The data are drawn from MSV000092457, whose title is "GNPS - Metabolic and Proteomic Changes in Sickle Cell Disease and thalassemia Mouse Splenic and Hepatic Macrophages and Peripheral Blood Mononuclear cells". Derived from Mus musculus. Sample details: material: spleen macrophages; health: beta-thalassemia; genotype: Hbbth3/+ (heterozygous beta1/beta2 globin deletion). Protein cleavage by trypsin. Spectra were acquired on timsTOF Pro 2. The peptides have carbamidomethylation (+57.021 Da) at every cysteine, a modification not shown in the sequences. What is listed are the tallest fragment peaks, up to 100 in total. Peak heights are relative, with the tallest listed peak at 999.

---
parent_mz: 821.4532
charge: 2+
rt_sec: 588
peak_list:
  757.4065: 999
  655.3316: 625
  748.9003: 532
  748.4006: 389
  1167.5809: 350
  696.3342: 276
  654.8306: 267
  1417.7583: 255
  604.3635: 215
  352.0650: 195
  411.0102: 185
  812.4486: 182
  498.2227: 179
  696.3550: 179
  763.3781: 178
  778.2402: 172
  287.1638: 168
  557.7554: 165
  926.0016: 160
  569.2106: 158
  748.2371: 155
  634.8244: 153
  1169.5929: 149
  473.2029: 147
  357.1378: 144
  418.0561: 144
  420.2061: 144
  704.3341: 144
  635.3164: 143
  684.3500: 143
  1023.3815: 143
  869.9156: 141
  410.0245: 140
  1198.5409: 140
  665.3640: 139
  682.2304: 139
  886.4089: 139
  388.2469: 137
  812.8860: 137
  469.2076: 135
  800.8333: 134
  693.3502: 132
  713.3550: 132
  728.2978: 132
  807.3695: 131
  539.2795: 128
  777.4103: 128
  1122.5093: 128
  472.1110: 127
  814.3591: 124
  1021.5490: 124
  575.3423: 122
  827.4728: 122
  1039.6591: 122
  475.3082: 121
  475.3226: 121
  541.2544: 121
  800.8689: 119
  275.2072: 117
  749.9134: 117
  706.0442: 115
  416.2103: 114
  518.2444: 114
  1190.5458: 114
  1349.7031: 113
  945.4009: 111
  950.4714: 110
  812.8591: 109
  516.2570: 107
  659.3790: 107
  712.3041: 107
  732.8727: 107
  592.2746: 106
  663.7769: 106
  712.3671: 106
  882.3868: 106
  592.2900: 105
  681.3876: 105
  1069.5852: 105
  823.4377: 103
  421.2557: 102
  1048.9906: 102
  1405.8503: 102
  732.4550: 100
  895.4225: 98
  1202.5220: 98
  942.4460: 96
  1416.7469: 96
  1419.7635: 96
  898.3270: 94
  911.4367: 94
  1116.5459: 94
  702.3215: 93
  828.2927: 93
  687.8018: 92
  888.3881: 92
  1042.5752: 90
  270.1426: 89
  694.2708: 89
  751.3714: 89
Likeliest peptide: KPPTDEELKETVKK, probability 99%
Monoisotopic mass: 1640.8985 Da
Mass error: -4.1 ppm
Intensity explained: 24%
Bonds covered: 9 of 13
Source protein: Protein DEK (Dek, Q7TNV0)
Precursor neutral mass: 1640.892 Da
Assigned peaks:
m/z 275.2072: y2
m/z 475.3226: y4
m/z 604.3635: y5
m/z 732.4550: y6
m/z 1416.7469: y12
m/z 757.4065: y13++
m/z 539.2795: b5
m/z 1167.5809: b10
m/z 634.8244: b11++
m/z 684.3500: b12++
m/z 748.4006: b13++
m/z 748.9003: y13-NH3++
m/z 1349.7031: b12-H2O
m/z 812.4486: p-H2O++